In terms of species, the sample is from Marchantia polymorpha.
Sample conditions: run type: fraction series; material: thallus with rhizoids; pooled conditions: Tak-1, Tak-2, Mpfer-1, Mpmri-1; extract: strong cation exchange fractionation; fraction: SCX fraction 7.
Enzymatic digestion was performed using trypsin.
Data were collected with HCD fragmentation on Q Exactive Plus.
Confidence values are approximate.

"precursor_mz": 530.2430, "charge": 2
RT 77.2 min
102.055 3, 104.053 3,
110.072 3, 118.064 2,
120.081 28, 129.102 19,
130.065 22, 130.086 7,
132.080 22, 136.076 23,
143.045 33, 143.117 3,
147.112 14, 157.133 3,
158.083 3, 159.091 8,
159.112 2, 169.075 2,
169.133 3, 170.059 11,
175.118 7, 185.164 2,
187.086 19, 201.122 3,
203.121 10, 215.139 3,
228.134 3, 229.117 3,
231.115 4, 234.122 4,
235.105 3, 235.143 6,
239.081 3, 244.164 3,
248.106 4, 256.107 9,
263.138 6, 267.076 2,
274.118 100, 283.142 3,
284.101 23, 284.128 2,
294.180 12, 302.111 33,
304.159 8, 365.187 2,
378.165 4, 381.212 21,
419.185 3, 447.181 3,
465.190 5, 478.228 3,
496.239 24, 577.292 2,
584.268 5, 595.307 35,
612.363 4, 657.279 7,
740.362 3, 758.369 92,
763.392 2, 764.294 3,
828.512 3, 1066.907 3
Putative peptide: DWYVDSFK - very high
PTMs: none; Calculated mass: 1058.4709 Da; Bond coverage: 6 of 7; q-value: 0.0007; Source protein: Protein-serine/threonine kinase (Mp_3g24810, A0AAF6B4G9); Position in protein: 94-101; Measured neutral mass: 1058.471 Da; Order taken from the database: D1-W2
Matched peaks: {"274.118": "a2", "758.369": "y6", "595.307": "y5", "302.111": "b2", "120.081": "Imm-F", "496.239": "y4", "136.076": "Imm-Y", "284.101": "b2-18", "381.212": "y3", "129.102": "y1-18", "147.112": "y1", "294.180": "y2", "159.091": "Imm-W", "130.086": "y1-17", "235.143": "internal-YV-28", "263.138": "internal-YV", "378.165": "internal-YVD", "740.362": "y6-18", "478.228": "y4-18", "235.105": "internal-SF", "577.292": "y5-18"}